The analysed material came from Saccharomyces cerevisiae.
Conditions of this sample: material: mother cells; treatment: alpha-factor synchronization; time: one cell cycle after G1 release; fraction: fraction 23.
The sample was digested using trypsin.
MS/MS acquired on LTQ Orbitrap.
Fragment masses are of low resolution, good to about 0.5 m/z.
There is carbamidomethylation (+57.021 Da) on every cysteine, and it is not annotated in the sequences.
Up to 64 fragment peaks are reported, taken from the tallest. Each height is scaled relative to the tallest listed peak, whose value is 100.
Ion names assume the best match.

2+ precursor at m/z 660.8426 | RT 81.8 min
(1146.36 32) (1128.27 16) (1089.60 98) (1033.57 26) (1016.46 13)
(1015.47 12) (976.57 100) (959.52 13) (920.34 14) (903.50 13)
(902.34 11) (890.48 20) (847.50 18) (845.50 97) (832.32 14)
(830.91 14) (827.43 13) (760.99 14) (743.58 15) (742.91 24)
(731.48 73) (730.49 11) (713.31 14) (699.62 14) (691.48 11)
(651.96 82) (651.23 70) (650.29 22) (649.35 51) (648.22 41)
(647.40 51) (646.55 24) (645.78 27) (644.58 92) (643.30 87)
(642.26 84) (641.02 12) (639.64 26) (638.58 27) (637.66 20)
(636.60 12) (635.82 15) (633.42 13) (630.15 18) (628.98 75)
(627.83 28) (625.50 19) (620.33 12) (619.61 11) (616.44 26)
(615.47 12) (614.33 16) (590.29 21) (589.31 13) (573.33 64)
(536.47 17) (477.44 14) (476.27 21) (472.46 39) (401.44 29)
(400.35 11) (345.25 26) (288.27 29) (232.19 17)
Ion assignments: {"y2 +LR": 288.27, "y3 +L": 401.44, "y4 +A": 472.46, "y5 +T": 573.33, "y6 +A": 644.58, "y7 +S": 731.48, "y8 +N": 845.50, "y9 +M": 976.57, "y10 +L": 1089.60, "y11 2+ +C": 625.50, "b2 +AC": 232.19, "b3 +L": 345.25, "b4 +M": 476.27, "b5 +N": 590.29, "b9": 920.34, "b10 +L": 1033.57, "y9-NH3": 959.52, "b7-H2O": 730.49, "b8-NH3": 832.32, "b9-H2O": 902.34, "b9-NH3": 903.50, "b10-H2O": 1015.47, "b10-NH3": 1016.46, "precursor-H2O 2+": 651.96}
Best hit: ACLMNSATALLR (confidence 99%)
PTMs: only the fixed ones
Chemical formula: C54H97N17O17S2
Calculated mass: 1319.6690 Da
Precursor mass error: +1.3 ppm
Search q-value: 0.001
Measured neutral mass: 1319.671 Da
Order not shown by the fragments: L11-R12